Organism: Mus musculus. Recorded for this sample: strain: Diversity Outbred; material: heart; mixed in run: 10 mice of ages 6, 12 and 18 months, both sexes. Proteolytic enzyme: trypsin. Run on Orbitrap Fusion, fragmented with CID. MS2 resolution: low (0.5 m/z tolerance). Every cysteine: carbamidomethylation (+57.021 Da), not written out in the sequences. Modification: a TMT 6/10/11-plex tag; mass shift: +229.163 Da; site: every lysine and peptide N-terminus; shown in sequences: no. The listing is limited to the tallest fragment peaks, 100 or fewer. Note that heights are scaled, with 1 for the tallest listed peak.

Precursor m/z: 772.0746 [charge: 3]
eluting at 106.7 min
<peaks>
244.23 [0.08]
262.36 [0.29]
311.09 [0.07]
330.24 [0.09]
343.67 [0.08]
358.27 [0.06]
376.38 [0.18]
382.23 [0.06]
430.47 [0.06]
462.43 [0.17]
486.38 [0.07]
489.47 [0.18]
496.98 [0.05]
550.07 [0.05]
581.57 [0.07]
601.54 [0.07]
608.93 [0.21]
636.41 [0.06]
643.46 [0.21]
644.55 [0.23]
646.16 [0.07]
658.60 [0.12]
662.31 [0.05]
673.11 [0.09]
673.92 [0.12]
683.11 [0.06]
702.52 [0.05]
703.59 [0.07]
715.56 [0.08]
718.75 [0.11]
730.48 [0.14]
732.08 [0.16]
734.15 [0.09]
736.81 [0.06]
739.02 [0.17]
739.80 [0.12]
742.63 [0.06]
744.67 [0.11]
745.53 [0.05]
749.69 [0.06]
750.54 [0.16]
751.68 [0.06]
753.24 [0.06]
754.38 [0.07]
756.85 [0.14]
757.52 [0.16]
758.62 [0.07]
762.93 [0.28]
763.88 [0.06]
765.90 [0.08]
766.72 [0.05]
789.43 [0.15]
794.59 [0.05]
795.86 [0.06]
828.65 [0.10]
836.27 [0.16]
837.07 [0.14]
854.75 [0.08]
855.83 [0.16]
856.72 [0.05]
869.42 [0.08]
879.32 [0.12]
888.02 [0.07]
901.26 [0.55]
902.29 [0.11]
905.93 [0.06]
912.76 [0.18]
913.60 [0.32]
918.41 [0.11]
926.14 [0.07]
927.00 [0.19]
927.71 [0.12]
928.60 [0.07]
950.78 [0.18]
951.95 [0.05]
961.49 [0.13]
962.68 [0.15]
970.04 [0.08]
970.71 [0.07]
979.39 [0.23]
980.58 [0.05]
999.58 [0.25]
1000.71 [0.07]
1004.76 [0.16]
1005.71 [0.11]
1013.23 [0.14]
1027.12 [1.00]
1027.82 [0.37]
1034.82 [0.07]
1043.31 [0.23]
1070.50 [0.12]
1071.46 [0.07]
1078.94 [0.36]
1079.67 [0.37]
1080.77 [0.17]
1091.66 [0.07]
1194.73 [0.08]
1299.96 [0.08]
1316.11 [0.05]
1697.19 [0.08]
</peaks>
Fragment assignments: no assignments
Top hit: unknown
Neutral mass: 2313.202 Da